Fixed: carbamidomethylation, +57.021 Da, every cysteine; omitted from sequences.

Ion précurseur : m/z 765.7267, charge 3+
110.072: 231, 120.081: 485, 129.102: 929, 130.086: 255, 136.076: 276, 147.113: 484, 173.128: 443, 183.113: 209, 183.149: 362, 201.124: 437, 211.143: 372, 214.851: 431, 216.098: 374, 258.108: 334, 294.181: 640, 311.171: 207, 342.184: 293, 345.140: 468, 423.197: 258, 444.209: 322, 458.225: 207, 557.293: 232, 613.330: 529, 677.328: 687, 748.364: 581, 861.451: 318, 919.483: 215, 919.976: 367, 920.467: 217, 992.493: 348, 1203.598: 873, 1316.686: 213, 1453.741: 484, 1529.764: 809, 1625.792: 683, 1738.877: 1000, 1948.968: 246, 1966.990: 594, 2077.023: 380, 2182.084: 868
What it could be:
1. ISQEVLGDHLGEEFKGYVFK	confident
Modifications: none | Matched intensity: 75% | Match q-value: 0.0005 | Organism: Brachypodium distachyon | Neutral mass: 2294.158 Da
Ion assignments: y15 = 1738.877; y1-H2O = 129.102; y10 = 1203.598; y19 = 2182.084; y14 = 1625.792; y2 = 294.181; y17 = 1966.990; y5 = 613.330; Imm-F = 120.081; y1 = 147.113; y12 = 1453.741; internal-SQE = 345.140; a2 = 173.128; b2 = 201.124; y18-H2O = 2077.023; internal-SQ = 216.098; b18-H2O²⁺ = 992.493; internal-QE = 258.108; internal-SQEV = 444.209; Imm-Y = 136.076; internal-LGDH = 423.197; y1-NH3 = 130.086; y17-H2O = 1948.968; b5 = 557.293; Imm-H = 110.072; y16²⁺ = 919.483; y11 = 1316.686; b2-H2O = 183.113; b4 = 458.225; b3-H2O = 311.171

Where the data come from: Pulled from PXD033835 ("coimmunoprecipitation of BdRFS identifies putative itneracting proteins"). This one is from Brachypodium distachyon. Conditions of this sample: material: leaf; health: healthy; extract: co-immunoprecipitation eluate, in-gel trypsin digest. The protein sample was treated with trypsin for digestion. Which instrument? Q Exactive HF. The software merged each recognised isotope cluster into one peak at charge 1.